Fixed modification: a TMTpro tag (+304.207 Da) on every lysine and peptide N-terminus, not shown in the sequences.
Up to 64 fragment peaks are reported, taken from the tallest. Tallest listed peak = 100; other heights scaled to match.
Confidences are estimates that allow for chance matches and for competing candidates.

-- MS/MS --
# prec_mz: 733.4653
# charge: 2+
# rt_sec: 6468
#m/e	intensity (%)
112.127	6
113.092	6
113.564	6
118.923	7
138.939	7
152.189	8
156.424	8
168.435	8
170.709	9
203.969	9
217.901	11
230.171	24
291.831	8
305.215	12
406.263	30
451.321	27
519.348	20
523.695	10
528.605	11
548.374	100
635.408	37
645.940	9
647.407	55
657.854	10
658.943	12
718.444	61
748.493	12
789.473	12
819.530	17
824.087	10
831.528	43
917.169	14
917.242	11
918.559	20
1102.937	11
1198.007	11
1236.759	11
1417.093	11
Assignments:
m/z 451.321: y1
m/z 548.374: y2
m/z 635.408: y3
m/z 748.493: y4
m/z 819.530: y5
m/z 406.263: b1
m/z 519.348: b2
m/z 647.407: b3
m/z 718.444: b4
m/z 831.528: b5
m/z 918.559: b6
m/z 305.215: whole tag
Plausible peptides:
1. TLQAISPK, probability 99%
Formula: C54[13C]14H118N12[15N]4O18
Theoretical neutral mass: 1464.9161 Da
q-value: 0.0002
Species: Mus musculus
Residues the ladder does not order: none

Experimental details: Biological source: Mus musculus. Protease: trypsin. These spectra were measured on Orbitrap Fusion.